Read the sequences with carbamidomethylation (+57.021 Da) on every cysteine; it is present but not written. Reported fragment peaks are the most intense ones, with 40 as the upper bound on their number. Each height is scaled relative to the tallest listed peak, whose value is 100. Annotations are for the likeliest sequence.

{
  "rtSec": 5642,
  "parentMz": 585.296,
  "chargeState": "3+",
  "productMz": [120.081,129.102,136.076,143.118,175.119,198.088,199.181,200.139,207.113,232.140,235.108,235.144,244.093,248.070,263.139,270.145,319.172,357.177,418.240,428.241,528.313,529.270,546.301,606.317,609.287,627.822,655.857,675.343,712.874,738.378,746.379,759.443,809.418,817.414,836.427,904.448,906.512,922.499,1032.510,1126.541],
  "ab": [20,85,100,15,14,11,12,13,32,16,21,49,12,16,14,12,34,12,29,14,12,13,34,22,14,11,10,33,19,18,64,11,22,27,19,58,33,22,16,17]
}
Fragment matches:
- 175.119: y(1) +R
- 232.140: y(2) +G
- 319.172: y(3) +S
- 418.240: y(4) +V
- 546.301: y(5) +Q
- 675.343: y(6) +E
- 746.379: y(7) +A
- 817.414: y(8) +A
- 904.448: y(9) +S
- 1032.510: y(10) +Q
- 235.108: b(2) +YA
- 609.287: b(6)
- 529.270: y(5)-NH3
- 207.113: a(2)
- 357.177: internal EQV
- 136.076: imm(Y)
Ranked matches:
- YASSSLLQSAAEQVSGR - confident
Bonds covered: 12 of 16
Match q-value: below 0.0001
Source protein: DUF3240 domain-containing protein (HCBAA847_1758, A0AAI8MNR1)

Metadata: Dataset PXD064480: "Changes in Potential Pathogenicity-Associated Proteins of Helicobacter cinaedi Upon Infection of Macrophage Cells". Source organism: Helicobacter cinaedi CCUG 18818 = ATCC BAA-847. The sample: strain: ATCC BAA-847. The peptides come from proteins digested with trypsin. Spectra from Q Exactive HF.